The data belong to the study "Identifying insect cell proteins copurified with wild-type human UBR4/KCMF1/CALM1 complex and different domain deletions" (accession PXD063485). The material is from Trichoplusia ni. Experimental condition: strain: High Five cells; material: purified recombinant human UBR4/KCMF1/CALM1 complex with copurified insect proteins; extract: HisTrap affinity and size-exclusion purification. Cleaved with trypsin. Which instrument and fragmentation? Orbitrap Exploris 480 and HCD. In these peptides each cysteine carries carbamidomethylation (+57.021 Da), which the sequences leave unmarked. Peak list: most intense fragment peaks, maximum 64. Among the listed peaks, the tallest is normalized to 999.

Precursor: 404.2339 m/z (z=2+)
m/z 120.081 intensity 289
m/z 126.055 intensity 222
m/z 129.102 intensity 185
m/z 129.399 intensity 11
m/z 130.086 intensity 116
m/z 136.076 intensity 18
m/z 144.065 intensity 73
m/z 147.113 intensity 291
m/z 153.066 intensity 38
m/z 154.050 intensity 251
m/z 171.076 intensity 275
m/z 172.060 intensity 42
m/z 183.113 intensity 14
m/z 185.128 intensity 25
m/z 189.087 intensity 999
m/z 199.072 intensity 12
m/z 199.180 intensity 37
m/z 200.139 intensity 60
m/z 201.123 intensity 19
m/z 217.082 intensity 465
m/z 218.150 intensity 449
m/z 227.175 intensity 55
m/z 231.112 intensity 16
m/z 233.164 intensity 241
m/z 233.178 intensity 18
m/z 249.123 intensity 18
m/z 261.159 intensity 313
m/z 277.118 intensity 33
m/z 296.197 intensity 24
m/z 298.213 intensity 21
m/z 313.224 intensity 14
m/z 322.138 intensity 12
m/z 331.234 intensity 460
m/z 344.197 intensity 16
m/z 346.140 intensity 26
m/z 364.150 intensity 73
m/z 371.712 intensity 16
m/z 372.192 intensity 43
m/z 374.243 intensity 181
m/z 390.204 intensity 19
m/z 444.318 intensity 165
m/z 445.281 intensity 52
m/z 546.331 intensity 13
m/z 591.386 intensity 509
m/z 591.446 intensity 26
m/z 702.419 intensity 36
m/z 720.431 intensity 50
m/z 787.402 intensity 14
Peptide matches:
1. SEFILAK | 0.99
Modified residues: none
Formula: C38H62N8O11
Calculated monoisotopic mass: 806.4538 Da
Error: -0.7 ppm
Share of listed intensity explained: 83%
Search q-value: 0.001
Organism: Trichoplusia ni
Precursor neutral mass: 806.453 Da
Order taken from the database: none
Ion assignments: 189.087 (a2), 591.386 (y5), 217.082 (b2), 331.234 (y3), 218.150 (y2), 261.159 (internal FI), 147.113 (y1), 120.081 (imm F), 233.164 (internal FI-CO), 129.102 (y1-H2O), 374.243 (internal FIL), 444.318 (y4), 130.086 (y1-NH3), 364.150 (b3), 200.139 (y2-H2O), 227.175 (internal IL), 445.281 (internal FILA), 720.431 (y6), 372.192 (internal EFI-H2O), 199.180 (internal IL-CO), 702.419 (y6-H2O), 277.118 (internal EF), 346.140 (b3-H2O), 185.128 (internal LA), 296.197 (y5^2), 298.213 (internal ILA), 390.204 (internal EFI), 201.123 (y2-NH3), 249.123 (internal EF-CO), 313.224 (y3-H2O), 199.072 (b2-H2O)